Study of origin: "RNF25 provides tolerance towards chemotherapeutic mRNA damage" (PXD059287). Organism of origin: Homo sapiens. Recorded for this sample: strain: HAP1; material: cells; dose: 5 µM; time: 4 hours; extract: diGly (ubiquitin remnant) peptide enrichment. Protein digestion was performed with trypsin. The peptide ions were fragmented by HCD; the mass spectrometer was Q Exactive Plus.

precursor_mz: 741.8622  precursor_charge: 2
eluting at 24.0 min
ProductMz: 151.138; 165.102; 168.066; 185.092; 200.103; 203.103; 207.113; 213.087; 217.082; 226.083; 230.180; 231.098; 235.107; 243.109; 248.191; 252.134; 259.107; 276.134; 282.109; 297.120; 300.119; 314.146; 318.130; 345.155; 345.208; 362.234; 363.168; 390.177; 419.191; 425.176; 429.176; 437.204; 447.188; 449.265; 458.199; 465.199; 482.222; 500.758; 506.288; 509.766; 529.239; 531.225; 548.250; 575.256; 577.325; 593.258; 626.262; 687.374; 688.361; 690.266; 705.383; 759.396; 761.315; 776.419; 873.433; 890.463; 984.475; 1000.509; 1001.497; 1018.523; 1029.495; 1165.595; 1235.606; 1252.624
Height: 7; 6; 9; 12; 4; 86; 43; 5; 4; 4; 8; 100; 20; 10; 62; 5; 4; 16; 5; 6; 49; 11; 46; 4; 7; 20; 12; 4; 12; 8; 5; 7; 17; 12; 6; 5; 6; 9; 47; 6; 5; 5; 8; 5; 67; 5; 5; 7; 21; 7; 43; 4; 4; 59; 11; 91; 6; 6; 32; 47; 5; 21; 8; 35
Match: TESFQNAQAGSNPK[Label:2H(4)] [0.99]
Calculated monoisotopic mass: 1481.7048 Da | Protein: A-kinase anchor protein 1, mitochondrial (AKAP1, Q92667) | Residues: 590-603 | Measured neutral mass: 1481.710 Da | Order taken from the database: T1-E2
Ions assigned:
| m/z | ion |
|---|---|
| 151.138 | y_1 |
| 200.103 | int. AQ |
| 203.103 | a_2 |
| 207.113 | int. SF-CO |
| 213.087 | b_2-H2O |
| 217.082 | int. ES |
| 230.180 | y_2-H2O |
| 231.098 | b_2 |
| 235.107 | int. SF |
| 243.109 | int. QN |
| 248.191 | y_2 |
| 276.134 | int. FQ |
| 300.119 | b_3-H2O |
| 314.146 | int. QNA |
| 318.130 | b_3 |
| 345.155 | int. SFQ-H2O |
| 345.208 | y_3-NH3 |
| 362.234 | y_3 |
| 363.168 | int. SFQ |
| 390.177 | int. FQN |
| 437.204 | a_4 |
| 447.188 | b_4-H2O |
| 449.265 | y_4 |
| 465.199 | b_4 |
| 500.758 | y_10-H2O++ |
| 506.288 | y_5 |
| 509.766 | y_10++ |
| 577.325 | y_6 |
| 593.258 | b_5 |
| 687.374 | y_7-H2O |
| 688.361 | y_7-NH3 |
| 705.383 | y_7 |
| 759.396 | y_8-NH3 |
| 761.315 | b_7-NH3 |
| 776.419 | y_8 |
| 873.433 | y_9-NH3 |
| 890.463 | y_9 |
| 1000.509 | y_10-H2O |
| 1001.497 | y_10-NH3 |
| 1018.523 | y_10 |
| 1165.595 | y_11 |
| 1235.606 | y_12-NH3 |
| 1252.624 | y_12 |